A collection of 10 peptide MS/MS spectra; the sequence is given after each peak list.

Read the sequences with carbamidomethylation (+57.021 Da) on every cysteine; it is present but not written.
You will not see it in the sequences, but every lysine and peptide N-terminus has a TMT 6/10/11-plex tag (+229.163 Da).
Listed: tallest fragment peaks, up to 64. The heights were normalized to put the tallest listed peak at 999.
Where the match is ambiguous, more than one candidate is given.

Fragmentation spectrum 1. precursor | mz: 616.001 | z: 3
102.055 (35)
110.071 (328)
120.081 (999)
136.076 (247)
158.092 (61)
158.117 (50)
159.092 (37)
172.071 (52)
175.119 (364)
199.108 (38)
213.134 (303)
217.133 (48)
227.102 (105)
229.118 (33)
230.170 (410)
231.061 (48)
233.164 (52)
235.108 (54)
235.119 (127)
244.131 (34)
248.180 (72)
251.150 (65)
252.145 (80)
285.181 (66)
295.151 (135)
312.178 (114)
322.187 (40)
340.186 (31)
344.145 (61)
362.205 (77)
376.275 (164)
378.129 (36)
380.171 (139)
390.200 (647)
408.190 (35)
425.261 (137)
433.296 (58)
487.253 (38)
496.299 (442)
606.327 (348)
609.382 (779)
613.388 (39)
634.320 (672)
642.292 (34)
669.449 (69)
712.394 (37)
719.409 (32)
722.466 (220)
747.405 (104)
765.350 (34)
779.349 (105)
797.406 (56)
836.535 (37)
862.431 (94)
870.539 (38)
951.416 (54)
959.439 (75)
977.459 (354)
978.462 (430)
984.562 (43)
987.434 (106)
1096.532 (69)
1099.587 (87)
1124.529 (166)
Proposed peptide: CPFIDDFILALHR
Posterior probability: 99%
Explained peaks:
* 120.081 = imm(F)
* 609.382 = y5
* 634.320 = b3
* 390.200 = b1
* 496.299 = y4
* 978.462 = b6 isotope
* 230.170 = intact tag
* 175.119 = y1
* 977.459 = b6
* 606.327 = a3
* 110.071 = imm(H)
* 213.134 = y3++
* 722.466 = y6
* 1124.529 = b7
* 425.261 = y3
* 295.151 = y2-NH3
* 312.178 = y2
* 747.405 = b4
* 862.431 = b5
* 1099.587 = y9
* 362.205 = a1
* 959.439 = b6-H2O
* 1096.532 = a7
* 251.150 = LH internal
* 344.145 = IDD internal
* 158.092 = y1-NH3
* 231.061 = DD internal
* 984.562 = y8
* 322.187 = ALH internal
* 487.253 = b2
* 378.129 = DDF internal
* 229.118 = ID internal
* 719.409 = a4

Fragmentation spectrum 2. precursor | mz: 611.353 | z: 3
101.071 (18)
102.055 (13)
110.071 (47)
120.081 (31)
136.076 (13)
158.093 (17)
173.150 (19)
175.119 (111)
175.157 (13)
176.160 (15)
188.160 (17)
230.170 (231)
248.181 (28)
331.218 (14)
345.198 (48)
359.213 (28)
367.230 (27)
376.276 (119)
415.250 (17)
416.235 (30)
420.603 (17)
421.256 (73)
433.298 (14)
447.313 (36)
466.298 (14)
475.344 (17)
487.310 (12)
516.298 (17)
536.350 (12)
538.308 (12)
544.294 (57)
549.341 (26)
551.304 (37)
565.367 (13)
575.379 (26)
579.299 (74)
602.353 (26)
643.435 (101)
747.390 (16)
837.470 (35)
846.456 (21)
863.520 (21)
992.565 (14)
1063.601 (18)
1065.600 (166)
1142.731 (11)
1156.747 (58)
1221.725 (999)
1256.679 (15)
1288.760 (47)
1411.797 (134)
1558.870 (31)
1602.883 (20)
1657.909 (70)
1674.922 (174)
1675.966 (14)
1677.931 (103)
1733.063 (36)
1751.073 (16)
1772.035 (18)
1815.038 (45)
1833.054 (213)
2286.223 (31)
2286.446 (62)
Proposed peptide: GQEPVKQADFVR
Posterior probability: 99%
Explained peaks:
* 230.170 = intact tag
* 1411.797 = b9
* 175.119 = y1
* 421.256 = y3
* 544.294 = b3
* 1288.760 = y9
* 120.081 = imm(F)
* 1558.870 = b10
* 549.341 = b6++
* 101.071 = imm(Q)
* 415.250 = b2
* 516.298 = a3
* 158.093 = y1-NH3
* 102.055 = imm(E)
* 538.308 = y7-NH3++

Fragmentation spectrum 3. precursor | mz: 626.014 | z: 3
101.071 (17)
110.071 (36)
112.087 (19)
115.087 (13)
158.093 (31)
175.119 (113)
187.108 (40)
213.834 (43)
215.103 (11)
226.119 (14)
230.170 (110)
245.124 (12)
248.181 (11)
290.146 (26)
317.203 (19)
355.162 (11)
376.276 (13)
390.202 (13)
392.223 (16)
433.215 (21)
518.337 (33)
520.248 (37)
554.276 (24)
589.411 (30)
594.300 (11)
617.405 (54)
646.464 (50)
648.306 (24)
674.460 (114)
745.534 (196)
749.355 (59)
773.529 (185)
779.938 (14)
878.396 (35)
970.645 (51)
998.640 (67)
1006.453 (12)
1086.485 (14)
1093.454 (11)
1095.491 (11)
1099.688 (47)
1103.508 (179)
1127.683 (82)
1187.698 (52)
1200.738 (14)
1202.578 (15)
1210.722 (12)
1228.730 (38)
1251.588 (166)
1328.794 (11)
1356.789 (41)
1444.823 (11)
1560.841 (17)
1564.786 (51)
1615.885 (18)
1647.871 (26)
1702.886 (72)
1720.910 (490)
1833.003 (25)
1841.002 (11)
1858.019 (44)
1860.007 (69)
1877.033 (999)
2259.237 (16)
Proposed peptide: SKVPQETQSGGGSR
Posterior probability: 99%
Explained peaks:
* 745.534 = a3
* 773.529 = b3
* 1103.508 = y11
* 674.460 = b2
* 175.119 = y1
* 230.170 = intact tag
* 1127.683 = b6
* 998.640 = b5
* 749.355 = y8
* 970.645 = a5
* 646.464 = a2
* 1099.688 = a6
* 1356.789 = b8
* 1228.730 = b7
* 520.248 = y6
* 878.396 = y9
* 158.093 = y1-NH3
* 648.306 = y7
* 433.215 = y5
* 112.087 = imm(R-NH3)
* 317.203 = b1
* 101.071 = imm(Q)
* 1202.578 = y12
* 1086.485 = y11-NH3
* 1200.738 = a7
* 245.124 = y2-NH3
* 1006.453 = y10
* 1210.722 = b7-H2O
* 355.162 = PQE internal
* 1328.794 = a8

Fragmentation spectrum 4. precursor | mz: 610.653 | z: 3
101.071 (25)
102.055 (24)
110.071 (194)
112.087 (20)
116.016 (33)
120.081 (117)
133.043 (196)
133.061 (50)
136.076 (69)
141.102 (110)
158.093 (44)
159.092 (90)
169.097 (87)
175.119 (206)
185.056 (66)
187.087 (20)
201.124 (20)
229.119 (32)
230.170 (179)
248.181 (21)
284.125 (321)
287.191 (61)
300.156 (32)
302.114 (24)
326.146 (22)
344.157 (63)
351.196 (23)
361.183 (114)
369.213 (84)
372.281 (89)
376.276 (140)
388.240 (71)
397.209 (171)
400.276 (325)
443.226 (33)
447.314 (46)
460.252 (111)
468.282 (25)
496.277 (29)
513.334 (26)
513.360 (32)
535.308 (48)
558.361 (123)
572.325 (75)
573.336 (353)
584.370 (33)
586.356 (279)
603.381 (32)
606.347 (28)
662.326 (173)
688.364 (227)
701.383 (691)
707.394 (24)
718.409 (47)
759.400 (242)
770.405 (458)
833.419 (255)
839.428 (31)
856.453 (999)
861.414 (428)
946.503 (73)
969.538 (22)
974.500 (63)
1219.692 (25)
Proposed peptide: GLWDCLPADLVGER
Posterior probability: 99%
Explained peaks:
* 856.453 = y8
* 701.383 = b4
* 861.414 = b5
* 573.336 = y5
* 400.276 = b2
* 284.125 = PAD internal
* 586.356 = b3
* 833.419 = a5
* 759.400 = y7
* 688.364 = y6
* 175.119 = y1
* 133.043 = imm(C(cam))
* 230.170 = intact tag
* 397.209 = LPAD internal
* 558.361 = a3
* 361.183 = y3
* 460.252 = y4
* 141.102 = PA-CO internal
* 159.092 = imm(W)
* 372.281 = a2
* 169.097 = PA internal
* 946.503 = a6
* 344.157 = y3-NH3
* 974.500 = b6
* 287.191 = b1
* 158.093 = y1-NH3
* 443.226 = y4-NH3
* 229.119 = DL internal
* 300.156 = ADL internal
* 839.428 = y8-NH3
* 496.277 = PADLV internal
* 302.114 = WD internal
* 102.055 = imm(E)
* 969.538 = y9
* 201.124 = DL-CO internal
* 112.087 = imm(R-NH3)

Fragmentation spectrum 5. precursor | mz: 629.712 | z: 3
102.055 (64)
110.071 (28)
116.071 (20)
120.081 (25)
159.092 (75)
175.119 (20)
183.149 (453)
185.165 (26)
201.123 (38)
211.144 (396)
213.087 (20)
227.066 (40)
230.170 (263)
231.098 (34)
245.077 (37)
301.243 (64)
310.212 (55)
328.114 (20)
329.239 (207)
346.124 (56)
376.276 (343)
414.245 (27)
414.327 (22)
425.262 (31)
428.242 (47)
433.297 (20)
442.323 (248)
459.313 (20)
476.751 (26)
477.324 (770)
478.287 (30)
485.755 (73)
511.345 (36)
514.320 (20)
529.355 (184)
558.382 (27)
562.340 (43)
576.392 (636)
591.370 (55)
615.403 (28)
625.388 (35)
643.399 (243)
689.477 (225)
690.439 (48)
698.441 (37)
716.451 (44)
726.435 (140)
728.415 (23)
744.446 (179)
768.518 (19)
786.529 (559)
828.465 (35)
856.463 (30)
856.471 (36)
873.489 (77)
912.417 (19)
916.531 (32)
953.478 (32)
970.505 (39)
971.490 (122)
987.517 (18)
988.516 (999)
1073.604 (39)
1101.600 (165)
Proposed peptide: VLSNTEDLPLVTK
Posterior probability: 99%
Explained peaks:
* 988.516 = b7
* 477.324 = y2
* 576.392 = y3
* 786.529 = y5
* 183.149 = LP-CO internal
* 211.144 = LP internal
* 376.276 = y1
* 230.170 = intact tag
* 442.323 = b2
* 643.399 = b4
* 689.477 = y4
* 329.239 = b1
* 529.355 = b3
* 744.446 = b5
* 1101.600 = b8
* 726.435 = b5-H2O
* 971.490 = b7-NH3
* 873.489 = b6
* 102.055 = imm(E)
* 301.243 = a1
* 346.124 = TED internal
* 310.212 = PLV internal
* 716.451 = a5
* 227.066 = ED-H2O internal
* 970.505 = b7-H2O
* 1073.604 = a8
* 201.123 = LS internal
* 245.077 = ED internal
* 511.345 = b3-H2O
* 625.388 = b4-H2O
* 231.098 = TE internal
* 856.463 = b6-NH3
* 615.403 = a4
* 558.382 = y3-H2O
* 414.327 = a2
* 459.313 = y2-H2O
* 213.087 = TE-H2O internal
* 328.114 = TED-H2O internal
* 768.518 = y5-H2O

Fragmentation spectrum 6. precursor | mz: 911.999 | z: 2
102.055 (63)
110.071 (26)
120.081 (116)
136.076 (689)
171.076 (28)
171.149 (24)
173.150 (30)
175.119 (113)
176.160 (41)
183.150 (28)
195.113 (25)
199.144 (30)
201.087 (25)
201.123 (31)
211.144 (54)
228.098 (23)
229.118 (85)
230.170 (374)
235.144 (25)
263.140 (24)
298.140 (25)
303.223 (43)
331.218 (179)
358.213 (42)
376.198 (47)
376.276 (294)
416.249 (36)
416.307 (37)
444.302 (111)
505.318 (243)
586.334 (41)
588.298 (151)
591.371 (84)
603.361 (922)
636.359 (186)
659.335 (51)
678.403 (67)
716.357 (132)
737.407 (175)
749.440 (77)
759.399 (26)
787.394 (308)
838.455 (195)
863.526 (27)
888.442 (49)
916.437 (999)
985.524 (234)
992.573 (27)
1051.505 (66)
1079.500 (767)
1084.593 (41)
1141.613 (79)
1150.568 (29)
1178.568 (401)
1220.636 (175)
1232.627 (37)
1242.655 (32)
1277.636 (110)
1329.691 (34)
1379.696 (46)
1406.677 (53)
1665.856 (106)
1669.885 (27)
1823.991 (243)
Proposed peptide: TIFSALENDPLFAR
Posterior probability: 99%
Explained peaks:
* 603.361 = y5
* 230.170 = intact tag
* 331.218 = b1
* 1220.636 = b9
* 120.081 = imm(F)
* 175.119 = y1
* 444.302 = b2
* 591.371 = b3
* 749.440 = b5
* 678.403 = b4
* 102.055 = imm(E)
* 376.198 = y3-NH3
* 1379.696 = y12
* 303.223 = a1
* 358.213 = PLF internal
* 586.334 = y5-NH3
* 1232.627 = y11
* 416.307 = a2

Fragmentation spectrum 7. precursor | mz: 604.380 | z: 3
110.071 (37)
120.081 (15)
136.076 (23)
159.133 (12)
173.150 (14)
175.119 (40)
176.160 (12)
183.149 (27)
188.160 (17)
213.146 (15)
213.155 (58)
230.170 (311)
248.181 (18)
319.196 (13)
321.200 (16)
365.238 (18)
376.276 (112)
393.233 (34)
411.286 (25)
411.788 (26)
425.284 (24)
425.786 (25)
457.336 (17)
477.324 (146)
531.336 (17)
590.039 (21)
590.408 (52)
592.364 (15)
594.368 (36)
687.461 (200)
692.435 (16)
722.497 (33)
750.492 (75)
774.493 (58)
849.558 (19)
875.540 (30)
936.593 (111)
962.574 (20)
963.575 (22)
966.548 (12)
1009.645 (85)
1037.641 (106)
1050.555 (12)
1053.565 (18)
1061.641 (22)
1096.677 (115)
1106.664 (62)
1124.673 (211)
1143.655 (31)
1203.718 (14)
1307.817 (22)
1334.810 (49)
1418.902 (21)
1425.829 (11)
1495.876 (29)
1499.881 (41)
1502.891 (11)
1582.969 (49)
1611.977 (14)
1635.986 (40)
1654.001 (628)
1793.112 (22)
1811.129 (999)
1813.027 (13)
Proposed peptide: YKVSTSPLTK
Posterior probability: 99%
Explained peaks:
* 1811.129 = precursor
* 230.170 = intact tag
* 1124.673 = b6
* 687.461 = y4
* 477.324 = y2
* 1096.677 = a6
* 376.276 = y1
* 936.593 = b4
* 1037.641 = b5
* 1009.645 = a5
* 750.492 = b2
* 1106.664 = b6-H2O
* 774.493 = y5
* 590.408 = y3
* 1334.810 = b8
* 393.233 = b1
* 722.497 = a2
* 875.540 = y6
* 425.786 = b3++ isotope
* 425.284 = b3++
* 136.076 = imm(Y)
* 1061.641 = y8
* 963.575 = y7 isotope
* 1418.902 = y9
* 962.574 = y7
* 849.558 = b3
* 365.238 = a1
* 1203.718 = b7-H2O

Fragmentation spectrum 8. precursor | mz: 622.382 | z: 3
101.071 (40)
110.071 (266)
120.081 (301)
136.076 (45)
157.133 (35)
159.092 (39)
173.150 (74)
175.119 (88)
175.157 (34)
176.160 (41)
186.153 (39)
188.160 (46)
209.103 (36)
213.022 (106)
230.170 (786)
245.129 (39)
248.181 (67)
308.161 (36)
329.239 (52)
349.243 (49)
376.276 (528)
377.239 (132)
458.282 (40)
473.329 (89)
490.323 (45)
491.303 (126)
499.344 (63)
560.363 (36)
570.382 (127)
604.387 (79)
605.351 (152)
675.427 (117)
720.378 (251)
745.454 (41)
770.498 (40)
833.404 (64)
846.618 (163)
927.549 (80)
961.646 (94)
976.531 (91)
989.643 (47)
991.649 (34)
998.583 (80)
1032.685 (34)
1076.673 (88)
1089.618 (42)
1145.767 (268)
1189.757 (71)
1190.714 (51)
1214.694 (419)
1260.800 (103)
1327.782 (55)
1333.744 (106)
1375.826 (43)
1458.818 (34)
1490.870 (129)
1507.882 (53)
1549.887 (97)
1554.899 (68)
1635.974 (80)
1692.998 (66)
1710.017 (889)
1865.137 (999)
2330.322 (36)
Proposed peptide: FLDDLKALDK
Posterior probability: 99%
Explained peaks:
* 1865.137 = precursor
* 230.170 = intact tag
* 376.276 = y1
* 120.081 = imm(F)
* 1145.767 = y6
* 720.378 = b4
* 605.351 = b3
* 377.239 = b1
* 491.303 = y2
* 675.427 = y4
* 1260.800 = y7
* 604.387 = y3
* 1190.714 = b6
* 349.243 = a1
* 490.323 = b2
* 1375.826 = y8
* 1032.685 = y5

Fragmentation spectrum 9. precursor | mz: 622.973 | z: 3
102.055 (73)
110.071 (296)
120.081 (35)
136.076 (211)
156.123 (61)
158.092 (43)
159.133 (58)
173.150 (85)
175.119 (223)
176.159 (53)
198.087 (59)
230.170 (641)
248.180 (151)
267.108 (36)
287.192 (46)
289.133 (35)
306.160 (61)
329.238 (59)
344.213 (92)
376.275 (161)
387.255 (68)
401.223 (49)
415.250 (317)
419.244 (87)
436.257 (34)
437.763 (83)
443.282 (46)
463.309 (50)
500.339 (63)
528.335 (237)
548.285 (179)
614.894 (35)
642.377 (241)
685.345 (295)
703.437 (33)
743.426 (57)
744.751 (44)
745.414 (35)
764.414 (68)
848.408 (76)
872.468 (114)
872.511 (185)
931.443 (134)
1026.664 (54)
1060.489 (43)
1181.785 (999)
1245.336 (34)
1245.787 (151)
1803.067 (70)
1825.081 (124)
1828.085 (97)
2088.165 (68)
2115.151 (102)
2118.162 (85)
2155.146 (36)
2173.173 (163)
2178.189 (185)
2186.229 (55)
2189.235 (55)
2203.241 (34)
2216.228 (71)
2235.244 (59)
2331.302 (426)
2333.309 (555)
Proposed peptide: NAINTEM[Oxidation]YHEIMR
Posterior probability: 99%
Explained peaks:
* 230.170 = intact tag
* 415.250 = b2
* 110.071 = imm(H)
* 685.345 = y5
* 642.377 = b4
* 528.335 = b3
* 175.119 = y1
* 136.076 = imm(Y)
* 548.285 = y4
* 931.443 = y7-CH4SO
* 872.468 = b6
* 344.213 = b1
* 419.244 = y3
* 848.408 = y6
* 102.055 = imm(E)
* 387.255 = a2
* 500.339 = a3
* 306.160 = y2
* 743.426 = b5
* 1060.489 = y8-CH4SO
* 158.092 = y1-NH3
* 289.133 = y2-NH3

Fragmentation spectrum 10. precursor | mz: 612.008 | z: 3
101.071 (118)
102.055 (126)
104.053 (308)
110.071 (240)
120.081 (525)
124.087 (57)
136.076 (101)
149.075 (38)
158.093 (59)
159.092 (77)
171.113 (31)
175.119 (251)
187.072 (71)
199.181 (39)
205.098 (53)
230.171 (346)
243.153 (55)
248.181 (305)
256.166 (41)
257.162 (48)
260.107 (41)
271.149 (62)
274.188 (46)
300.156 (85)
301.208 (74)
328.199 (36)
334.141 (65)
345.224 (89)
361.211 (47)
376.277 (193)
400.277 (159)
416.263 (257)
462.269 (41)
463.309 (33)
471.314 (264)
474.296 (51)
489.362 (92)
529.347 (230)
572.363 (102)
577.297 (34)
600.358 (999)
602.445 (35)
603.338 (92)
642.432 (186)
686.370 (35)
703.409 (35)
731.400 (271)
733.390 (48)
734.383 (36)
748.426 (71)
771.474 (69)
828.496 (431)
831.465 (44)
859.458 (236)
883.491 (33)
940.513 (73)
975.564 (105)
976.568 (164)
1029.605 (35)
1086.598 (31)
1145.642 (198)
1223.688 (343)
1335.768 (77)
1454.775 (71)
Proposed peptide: AVAEMQFGELLAAVR
Posterior probability: 99%
Explained peaks:
* 600.358 = b4
* 120.081 = imm(F)
* 828.496 = y8
* 230.171 = intact tag
* 104.053 = imm(M)
* 731.400 = b5
* 471.314 = b3
* 416.263 = y4
* 175.119 = y1
* 859.458 = b6
* 529.347 = y5
* 642.432 = y6
* 400.277 = b2
* 102.055 = imm(E)
* 101.071 = imm(Q)
* 975.564 = y9
* 572.363 = a4
* 345.224 = y3
* 300.156 = VAE internal
* 301.208 = b1
* 187.072 = GE internal
* 771.474 = y7
* 334.141 = FGE internal
* 158.093 = y1-NH3
* 205.098 = FG internal
* 257.162 = y2-NH3
* 274.188 = y2
* 831.465 = a6
* 260.107 = MQ internal
* 256.166 = LAA internal
* 328.199 = y3-NH3
* 1086.598 = y10-NH3
* 171.113 = VA internal

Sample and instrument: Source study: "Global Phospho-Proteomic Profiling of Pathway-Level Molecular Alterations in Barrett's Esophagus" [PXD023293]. Organism: Homo sapiens. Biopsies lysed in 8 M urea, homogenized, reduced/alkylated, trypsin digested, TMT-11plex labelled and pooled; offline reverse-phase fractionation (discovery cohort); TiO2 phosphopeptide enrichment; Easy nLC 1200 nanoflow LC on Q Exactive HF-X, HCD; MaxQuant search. Protein digestion was performed with trypsin. These spectra were measured on Q Exactive HF-X. The software merged each recognised isotope cluster into one peak at charge 1.